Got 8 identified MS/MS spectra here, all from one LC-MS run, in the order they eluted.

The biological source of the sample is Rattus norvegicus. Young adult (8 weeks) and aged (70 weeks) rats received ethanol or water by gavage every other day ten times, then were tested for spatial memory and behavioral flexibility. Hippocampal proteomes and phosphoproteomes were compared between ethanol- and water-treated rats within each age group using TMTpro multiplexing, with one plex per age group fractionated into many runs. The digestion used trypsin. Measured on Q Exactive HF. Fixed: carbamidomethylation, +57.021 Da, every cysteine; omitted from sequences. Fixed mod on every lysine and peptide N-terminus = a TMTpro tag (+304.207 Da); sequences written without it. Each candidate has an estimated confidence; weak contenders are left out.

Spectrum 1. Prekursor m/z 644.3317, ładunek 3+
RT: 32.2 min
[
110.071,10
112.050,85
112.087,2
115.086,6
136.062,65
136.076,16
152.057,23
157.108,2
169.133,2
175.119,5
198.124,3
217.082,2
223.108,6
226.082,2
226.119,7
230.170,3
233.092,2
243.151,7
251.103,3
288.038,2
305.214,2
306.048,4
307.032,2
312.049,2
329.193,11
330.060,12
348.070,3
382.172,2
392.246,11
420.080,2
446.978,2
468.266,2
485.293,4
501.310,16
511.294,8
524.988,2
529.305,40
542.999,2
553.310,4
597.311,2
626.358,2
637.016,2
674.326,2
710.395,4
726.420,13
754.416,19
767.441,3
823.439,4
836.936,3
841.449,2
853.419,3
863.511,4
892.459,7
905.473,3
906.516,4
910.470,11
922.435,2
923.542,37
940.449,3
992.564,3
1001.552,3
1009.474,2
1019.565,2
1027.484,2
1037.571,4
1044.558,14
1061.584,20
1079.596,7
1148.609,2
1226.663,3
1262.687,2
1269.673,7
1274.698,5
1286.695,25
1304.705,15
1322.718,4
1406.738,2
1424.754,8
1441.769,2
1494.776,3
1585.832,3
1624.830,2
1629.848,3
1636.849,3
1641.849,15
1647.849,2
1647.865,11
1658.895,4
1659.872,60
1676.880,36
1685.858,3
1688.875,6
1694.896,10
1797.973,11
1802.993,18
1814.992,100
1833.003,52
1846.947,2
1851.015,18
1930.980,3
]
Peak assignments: {"y1": 175.12, "y3": 329.19, "y4": 485.29, "y4^2": 243.15, "y8": 923.54, "b1": 392.25, "b2": 529.31, "b3": 626.36, "b4": 754.42, "b5": 841.45, "y1-H2O": 157.11, "y4-NH3": 468.27, "y5-NH3": 597.31, "y6-NH3": 710.40, "y8-NH3": 906.52, "y9-H3PO4": 992.56, "y10-H3PO4": 1079.60, "y12-H3PO4": 1304.71, "y13-H3PO4": 1441.77, "b2-H2O": 511.29, "b5-H2O": 823.44, "b6-H3PO4": 910.47, "b13-H3PO4": 1658.90, "a2": 501.31, "a4": 726.42, "prec": 1930.98, "immonium H": 110.07, "immonium R-NH3": 112.09, "intact tag": 305.21}
Sequence: SHPQSS(+79.97)PVLERPGR (confidence 0.99)
Molecular formula: C73[13C]7H133N24[15N]2O27P
Explained intensity: 25%
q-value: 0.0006

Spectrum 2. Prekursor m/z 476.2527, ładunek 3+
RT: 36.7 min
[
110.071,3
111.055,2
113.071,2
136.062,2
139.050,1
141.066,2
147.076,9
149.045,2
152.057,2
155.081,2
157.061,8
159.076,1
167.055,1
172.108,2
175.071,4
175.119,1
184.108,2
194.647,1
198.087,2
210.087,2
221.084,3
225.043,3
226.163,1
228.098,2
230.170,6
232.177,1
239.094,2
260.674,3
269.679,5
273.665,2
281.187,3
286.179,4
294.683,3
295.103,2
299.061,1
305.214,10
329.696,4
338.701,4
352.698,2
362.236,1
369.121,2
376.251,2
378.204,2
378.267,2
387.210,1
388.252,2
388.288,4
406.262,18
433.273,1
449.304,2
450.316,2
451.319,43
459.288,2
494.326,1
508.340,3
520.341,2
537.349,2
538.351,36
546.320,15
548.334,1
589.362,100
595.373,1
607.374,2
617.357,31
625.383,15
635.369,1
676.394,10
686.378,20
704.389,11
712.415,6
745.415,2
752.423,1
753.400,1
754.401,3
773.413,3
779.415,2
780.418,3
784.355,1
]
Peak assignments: {"y1": 451.32, "y1^2": 226.16, "y2": 538.35, "y2^2": 269.68, "y3": 625.38, "y4": 712.42, "b1": 406.26, "y2-H2O": 520.34, "y2-H2O^2": 260.67, "y3-H2O": 607.37, "b2-H2O": 459.29, "b3-H3PO4": 546.32, "b4-H3PO4": 617.36, "b5-H3PO4": 704.39, "b5-H2O": 784.36, "a1": 378.27, "a2": 449.30, "int(AS-H2O)": 141.07, "int(SS-CO)": 147.08, "int(SS-H2O)": 157.06, "int(AS)": 159.08, "int(SS)": 175.07, "intact tag": 305.21}
Sequence: TAS(+79.97)ASSSK (confidence 0.95)
Molecular formula: C44[13C]14H102N11[15N]4O23P
Explained intensity: 49%

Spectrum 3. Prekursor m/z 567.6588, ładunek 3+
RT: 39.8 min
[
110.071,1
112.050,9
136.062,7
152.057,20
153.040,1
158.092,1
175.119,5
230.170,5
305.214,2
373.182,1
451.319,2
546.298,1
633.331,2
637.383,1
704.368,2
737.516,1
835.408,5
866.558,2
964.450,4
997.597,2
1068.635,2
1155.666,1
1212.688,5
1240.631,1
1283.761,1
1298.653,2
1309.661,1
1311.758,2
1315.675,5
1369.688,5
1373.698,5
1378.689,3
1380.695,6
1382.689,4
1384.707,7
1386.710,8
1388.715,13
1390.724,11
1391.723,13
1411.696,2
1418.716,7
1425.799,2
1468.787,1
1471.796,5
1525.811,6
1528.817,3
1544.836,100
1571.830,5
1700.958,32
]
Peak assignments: {"y1": 175.12, "y5": 546.30, "y6": 633.33, "y7": 704.37, "y8": 835.41, "y9": 964.45, "b1": 737.52, "b2": 866.56, "b3": 997.60, "b4": 1068.64, "b5": 1155.67, "b6": 1212.69, "b7": 1311.76, "b8": 1425.80, "y1-NH3": 158.09, "y3-NH3": 373.18, "a7": 1283.76, "prec": 1700.96, "intact tag": 305.21}
Sequence: KEMASGVNTR (confidence 0.90)
Molecular formula: C59[13C]14H127N17[15N]4O22S
Explained intensity: 22%
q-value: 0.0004

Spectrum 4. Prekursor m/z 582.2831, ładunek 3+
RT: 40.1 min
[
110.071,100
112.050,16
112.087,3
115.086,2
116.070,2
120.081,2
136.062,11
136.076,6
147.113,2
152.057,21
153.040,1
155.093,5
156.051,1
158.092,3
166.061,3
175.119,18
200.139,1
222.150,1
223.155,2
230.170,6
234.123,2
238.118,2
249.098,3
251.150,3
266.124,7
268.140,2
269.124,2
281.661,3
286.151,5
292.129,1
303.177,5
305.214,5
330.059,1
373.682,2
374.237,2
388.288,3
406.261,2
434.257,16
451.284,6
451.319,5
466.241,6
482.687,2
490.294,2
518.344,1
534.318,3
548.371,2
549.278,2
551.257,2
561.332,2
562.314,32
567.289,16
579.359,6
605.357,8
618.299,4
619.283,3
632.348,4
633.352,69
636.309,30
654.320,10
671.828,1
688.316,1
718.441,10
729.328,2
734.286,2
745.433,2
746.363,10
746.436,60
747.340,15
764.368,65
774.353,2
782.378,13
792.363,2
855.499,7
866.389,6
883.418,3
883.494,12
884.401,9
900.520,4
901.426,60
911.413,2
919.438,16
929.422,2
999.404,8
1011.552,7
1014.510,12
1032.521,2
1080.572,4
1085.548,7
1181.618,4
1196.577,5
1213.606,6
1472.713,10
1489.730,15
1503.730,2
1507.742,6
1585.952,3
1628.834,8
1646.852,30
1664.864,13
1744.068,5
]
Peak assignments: {"y1": 175.12, "y2": 303.18, "y3": 466.24, "y4": 567.29, "y5": 734.29, "y7": 999.40, "b1": 434.26, "b2": 562.31, "b3": 633.35, "b4": 746.44, "b5": 883.49, "b6": 1011.55, "y1-NH3": 158.09, "y2-NH3": 286.15, "y4-H2O": 549.28, "y5-H3PO4": 636.31, "y6-H3PO4": 764.37, "y7-H3PO4": 901.43, "y8-H3PO4": 1014.51, "y9-H3PO4": 1085.55, "y10-H3PO4": 1213.61, "b7-H3PO4": 1080.57, "b8-H3PO4": 1181.62, "a1": 406.26, "a2": 534.32, "a3": 605.36, "a4": 718.44, "a5": 855.50, "int(LH-CO)": 223.16, "int(LH)": 251.15, "int(HQ)": 266.12, "int(YQ)": 292.13, "immonium H": 110.07, "immonium R-NH3": 112.09, "immonium Y": 136.08, "intact tag": 305.21}
Sequence: EQALHQS(+79.97)TYQR (confidence 0.98)
Molecular formula: C65[13C]7H115N20[15N]2O26P
Explained intensity: 64%
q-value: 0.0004

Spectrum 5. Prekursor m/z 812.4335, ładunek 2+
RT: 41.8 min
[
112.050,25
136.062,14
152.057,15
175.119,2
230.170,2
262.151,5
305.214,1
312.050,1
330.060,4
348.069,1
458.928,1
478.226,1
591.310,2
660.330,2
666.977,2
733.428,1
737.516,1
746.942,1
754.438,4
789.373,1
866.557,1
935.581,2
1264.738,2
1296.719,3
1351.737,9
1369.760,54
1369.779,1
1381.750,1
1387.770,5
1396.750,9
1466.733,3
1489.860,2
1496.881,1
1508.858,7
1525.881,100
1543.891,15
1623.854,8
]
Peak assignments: {"y1": 175.12, "y2": 262.15, "y4": 478.23, "y5": 591.31, "b1": 737.52, "b2": 866.56, "y6-H3PO4": 660.33, "y7-H3PO4": 789.37, "b3-H3PO4": 935.58, "b6-H3PO4": 1264.74, "prec": 1623.85, "intact tag": 305.21}
Sequence: KES(+79.97)LSESR (confidence 0.90)
Molecular formula: C53[13C]14H117N14[15N]4O25P
Explained intensity: 9%
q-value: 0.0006

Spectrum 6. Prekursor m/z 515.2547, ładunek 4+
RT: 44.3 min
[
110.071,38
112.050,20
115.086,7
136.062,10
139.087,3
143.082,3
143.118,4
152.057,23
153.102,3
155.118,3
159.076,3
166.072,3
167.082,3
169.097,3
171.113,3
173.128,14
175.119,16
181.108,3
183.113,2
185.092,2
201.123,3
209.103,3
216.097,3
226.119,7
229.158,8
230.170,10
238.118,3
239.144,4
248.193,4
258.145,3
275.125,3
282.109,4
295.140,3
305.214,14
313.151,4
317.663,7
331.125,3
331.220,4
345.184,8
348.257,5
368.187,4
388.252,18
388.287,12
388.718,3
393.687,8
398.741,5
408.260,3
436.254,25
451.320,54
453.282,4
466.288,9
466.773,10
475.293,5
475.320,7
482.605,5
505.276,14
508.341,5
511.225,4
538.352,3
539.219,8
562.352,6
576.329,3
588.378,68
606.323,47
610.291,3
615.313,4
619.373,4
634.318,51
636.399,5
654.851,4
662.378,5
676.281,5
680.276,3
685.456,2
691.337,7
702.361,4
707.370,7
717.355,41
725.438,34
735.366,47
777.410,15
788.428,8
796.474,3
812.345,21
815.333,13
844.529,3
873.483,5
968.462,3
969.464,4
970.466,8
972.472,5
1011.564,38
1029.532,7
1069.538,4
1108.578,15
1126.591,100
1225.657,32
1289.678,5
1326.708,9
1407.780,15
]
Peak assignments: {"y1": 451.32, "y2": 588.38, "y3": 725.44, "y4": 796.47, "y4^2": 398.74, "y6": 1011.56, "y7": 1126.59, "y8": 1225.66, "y9": 1326.71, "b1": 436.25, "y7-H2O": 1108.58, "y9-H2O^2": 654.85, "b2-H3PO4": 505.28, "b3-H3PO4": 634.32, "b4-H3PO4": 735.37, "b4-H2O": 815.33, "a1": 408.26, "int(TV-CO)": 173.13, "int(AH-CO)": 181.11, "int(TV-H2O)": 183.11, "int(TV)": 201.12, "int(AH)": 209.10, "int(SQ)": 216.10, "int(HH)": 275.13, "int(DSQ)": 331.13, "immonium H": 110.07, "intact tag": 305.21}
Sequence: MS(+79.97)ETVDSQAHHK (confidence 0.99)
Molecular formula: C71[13C]14H139N20[15N]4O30PS
Explained intensity: 53%
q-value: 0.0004

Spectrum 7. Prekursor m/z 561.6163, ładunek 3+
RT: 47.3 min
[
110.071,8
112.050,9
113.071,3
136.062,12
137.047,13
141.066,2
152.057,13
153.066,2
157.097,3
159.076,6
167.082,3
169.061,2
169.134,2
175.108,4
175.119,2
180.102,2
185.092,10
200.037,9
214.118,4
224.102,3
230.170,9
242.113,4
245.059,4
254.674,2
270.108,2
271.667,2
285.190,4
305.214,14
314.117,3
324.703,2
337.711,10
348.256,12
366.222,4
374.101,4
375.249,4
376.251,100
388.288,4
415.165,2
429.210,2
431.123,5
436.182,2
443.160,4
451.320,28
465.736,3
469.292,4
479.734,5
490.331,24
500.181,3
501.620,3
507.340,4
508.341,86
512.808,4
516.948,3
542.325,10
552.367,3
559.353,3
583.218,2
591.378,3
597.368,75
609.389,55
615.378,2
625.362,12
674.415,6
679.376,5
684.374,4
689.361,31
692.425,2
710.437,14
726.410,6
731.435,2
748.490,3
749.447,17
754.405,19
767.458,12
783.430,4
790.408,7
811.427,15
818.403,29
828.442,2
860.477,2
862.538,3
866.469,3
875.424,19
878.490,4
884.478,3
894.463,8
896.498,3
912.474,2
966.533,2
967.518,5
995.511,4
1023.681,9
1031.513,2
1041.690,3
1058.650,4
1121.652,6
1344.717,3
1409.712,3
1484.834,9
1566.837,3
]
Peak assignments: {"y1": 451.32, "y2": 508.34, "y2^2": 254.67, "y3": 609.39, "y4": 710.44, "y5": 767.46, "y6": 896.50, "b1": 376.25, "y2-H2O": 490.33, "y3-H2O": 591.38, "y4-H2O": 692.43, "y5-H2O": 749.45, "y6-H2O": 878.49, "b3-H3PO4": 542.33, "b4-H3PO4": 689.36, "b5-H3PO4": 818.40, "b6-H3PO4": 875.42, "a1": 348.26, "int(GT-H2O)": 141.07, "int(GT)": 159.08, "intact tag": 305.21}
Sequence: APS(+79.97)M(+15.99)EGTTGK (confidence 0.99)
Molecular formula: C55[13C]14H118N13[15N]4O26PS
Explained intensity: 51%
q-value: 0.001

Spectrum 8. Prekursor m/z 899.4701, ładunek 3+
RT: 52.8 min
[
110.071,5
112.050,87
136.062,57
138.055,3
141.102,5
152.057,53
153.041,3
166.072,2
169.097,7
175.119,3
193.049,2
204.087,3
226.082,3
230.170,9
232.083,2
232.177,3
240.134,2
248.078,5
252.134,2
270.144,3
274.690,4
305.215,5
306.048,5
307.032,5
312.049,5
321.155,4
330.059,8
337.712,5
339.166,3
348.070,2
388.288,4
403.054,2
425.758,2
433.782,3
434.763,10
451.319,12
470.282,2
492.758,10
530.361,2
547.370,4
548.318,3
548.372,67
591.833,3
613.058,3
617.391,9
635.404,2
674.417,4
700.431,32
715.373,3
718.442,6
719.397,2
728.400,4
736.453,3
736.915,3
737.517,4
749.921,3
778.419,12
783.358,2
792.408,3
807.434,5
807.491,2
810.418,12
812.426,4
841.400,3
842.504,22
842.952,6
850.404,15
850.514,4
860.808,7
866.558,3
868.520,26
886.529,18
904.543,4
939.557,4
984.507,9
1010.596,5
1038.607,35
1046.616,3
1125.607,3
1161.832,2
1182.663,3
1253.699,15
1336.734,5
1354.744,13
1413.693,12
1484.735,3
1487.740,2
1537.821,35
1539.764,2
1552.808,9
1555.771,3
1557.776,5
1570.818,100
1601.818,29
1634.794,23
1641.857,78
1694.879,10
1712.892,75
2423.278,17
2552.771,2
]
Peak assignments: {"y1": 451.32, "y2": 548.37, "y2^2": 274.69, "y3": 715.37, "y6": 984.51, "y6^2": 492.76, "b1": 737.52, "b2": 866.56, "b2^2": 433.78, "b4": 1038.61, "b5^2": 548.32, "b6": 1182.66, "b6^2": 591.83, "b7": 1253.70, "b8": 1354.74, "b9^2": 728.40, "b10": 1570.82, "b11": 1641.86, "b12": 1712.89, "y2-H2O": 530.36, "y3-H3PO4": 617.39, "y4-H3PO4": 718.44, "y6-H3PO4": 886.53, "b8-H2O": 1336.73, "b9-H2O^2": 719.40, "b10-H2O": 1552.81, "b11-H2O^2": 812.43, "b12-H2O": 1694.88, "int(AP-CO)": 141.10, "int(AP)": 169.10, "int(AAP)": 240.13, "int(PAT-H2O)": 252.13, "int(PAT)": 270.14, "intact tag": 305.22}
Sequence: KEGDGSATTDAAPATS(+79.97)PK (confidence 0.95) or KEGDGSATTDAAPAT(+79.97)SPK (confidence 0.05)
Molecular formula: C93[13C]21H190N23[15N]6O42P
Explained intensity: 46%
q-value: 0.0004